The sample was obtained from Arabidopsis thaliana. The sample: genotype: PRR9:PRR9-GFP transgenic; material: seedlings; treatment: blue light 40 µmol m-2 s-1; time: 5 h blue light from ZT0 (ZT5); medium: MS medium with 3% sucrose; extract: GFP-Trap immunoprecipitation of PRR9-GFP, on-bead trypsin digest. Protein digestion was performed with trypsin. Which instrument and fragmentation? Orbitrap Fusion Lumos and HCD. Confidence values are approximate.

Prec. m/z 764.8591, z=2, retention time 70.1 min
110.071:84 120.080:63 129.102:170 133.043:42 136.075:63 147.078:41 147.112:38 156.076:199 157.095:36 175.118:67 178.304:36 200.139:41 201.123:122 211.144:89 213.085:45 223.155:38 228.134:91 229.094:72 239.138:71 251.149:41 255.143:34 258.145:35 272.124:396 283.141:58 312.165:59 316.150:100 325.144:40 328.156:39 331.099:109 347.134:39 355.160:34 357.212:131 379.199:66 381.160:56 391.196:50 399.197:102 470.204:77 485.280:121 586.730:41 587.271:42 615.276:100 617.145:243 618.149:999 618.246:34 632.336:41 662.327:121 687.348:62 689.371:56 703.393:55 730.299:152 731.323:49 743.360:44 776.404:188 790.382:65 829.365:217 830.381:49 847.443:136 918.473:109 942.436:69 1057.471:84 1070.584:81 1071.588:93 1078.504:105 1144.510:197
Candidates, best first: {"VGDISDIVDTDSGVH": "secure, 99%"}
Elemental formula: C63H101N17O27
Monoisotopic mass: 1527.7053 Da
Error: -1.1 ppm
Cleavages seen: 12 of 14
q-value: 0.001
Measured neutral mass: 1527.704 Da
Cleavage: one end was not made by the enzyme
Stretches of unproven order: V1-G2, T10-D11
Interpreted peaks: 110.071: immonium H | 129.102: a2 | 156.076: y1 | 157.095: b2 | 255.143: y2 | 272.124: b3 | 312.165: y3 | 316.150: internal DIS | 399.197: y4 | 587.271: b6 | 615.276: y6 | 730.299: y7 | 829.365: y8 | 942.436: y9 | 1057.471: y10 | 1144.510: y11